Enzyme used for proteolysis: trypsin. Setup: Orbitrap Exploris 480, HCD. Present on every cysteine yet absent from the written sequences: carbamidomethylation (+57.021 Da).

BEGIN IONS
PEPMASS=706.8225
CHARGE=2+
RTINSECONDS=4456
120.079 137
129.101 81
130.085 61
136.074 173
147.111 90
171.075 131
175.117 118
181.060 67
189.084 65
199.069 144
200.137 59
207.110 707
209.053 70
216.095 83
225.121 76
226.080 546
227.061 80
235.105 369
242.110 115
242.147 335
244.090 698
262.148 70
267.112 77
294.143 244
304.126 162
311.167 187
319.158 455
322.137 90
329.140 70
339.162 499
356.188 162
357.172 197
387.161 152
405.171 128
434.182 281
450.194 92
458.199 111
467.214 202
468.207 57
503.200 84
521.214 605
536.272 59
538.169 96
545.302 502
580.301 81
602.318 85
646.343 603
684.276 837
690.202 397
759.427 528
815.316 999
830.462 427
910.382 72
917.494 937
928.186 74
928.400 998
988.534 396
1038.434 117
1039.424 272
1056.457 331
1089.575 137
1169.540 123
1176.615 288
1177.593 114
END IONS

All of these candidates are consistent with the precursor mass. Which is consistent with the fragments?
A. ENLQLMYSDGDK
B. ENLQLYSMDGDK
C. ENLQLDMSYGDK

ENLQLMYSDGDK, option A. Counting the matched b and y ions gives 11 for A, 9 for B and 8 for C.

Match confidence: 99%
Identified fragments: 815.316 y7, 928.400 y8, 684.276 y6, 244.090 b2, 521.214 y5, 226.080 b2-H2O, 339.162 b3-H2O, 319.158 y3, 242.147 internal LQ, 1056.457 y9, 434.182 y4, 1039.424 y9-NH3, 467.214 b4-H2O, 357.172 b3, 136.074 imm(Y), 356.188 internal NLQ, 1169.540 y10, 1038.434 y9-H2O, 147.111 y1, 503.200 y5-H2O, 216.095 a2, 580.301 b5-H2O, 129.101 y1-H2O, 227.061 b2-NH3, 910.382 y8-H2O, 130.085 y1-NH3, 468.207 b4-NH3